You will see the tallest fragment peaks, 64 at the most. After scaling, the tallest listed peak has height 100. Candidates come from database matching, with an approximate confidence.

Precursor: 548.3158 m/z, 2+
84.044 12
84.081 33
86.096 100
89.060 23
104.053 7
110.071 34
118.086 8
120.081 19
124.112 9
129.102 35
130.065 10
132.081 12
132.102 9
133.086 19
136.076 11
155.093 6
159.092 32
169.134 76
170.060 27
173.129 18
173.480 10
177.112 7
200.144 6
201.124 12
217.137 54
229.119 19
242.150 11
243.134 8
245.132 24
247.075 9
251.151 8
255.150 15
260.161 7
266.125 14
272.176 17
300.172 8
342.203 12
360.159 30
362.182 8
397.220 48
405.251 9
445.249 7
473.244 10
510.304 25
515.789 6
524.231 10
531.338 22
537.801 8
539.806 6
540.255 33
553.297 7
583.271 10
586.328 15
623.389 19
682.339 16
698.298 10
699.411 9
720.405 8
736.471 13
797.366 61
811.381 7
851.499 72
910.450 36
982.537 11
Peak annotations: 84.044: imm(Q-NH3); 86.096: imm(L/I); 104.053: imm(M); 110.071: imm(H); 132.102: y1; 201.124: internal-DL-CO; 217.137: a2; 229.119: internal-DL; 242.150: y2-H2O; 243.134: y2-NH3; 245.132: b2; 247.075: internal-MD; 251.151: internal-IH; 260.161: y2; 266.125: internal-HQ; 342.203: internal-DLL; 360.159: b3; 397.220: y3; 445.249: a4; 473.244: b4; 510.304: y4; 539.806: prec-NH3++; 586.328: b5; 623.389: y5; 699.411: b6; 736.471: y6; 851.499: y7; 982.537: y8
Match: LMDLLIHQL
How sure: 99%
Theoretical neutral mass: 1094.6158 Da
Share of listed intensity explained: 48%
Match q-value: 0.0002
Protein: S phase cyclin A-associated protein in the endoplasmic reticulum (SCAPER, Q9BY12)
Protein positions: 1017-1025

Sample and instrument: Origin (species): Homo sapiens. Sample conditions: run type: fraction series; strain: SK-N-MC expressing HLA-A*02:01; material: cells; health: Ewing sarcoma; treatment: interferon gamma; dose: 100 IU/mL; time: 24 h; extract: HLA class I peptides (bb7.2 immunoprecipitation); fraction: 5. No enzymatic digestion preceded the measurement of these peptides. Fragment spectra were generated by HCD and measured on Orbitrap Fusion.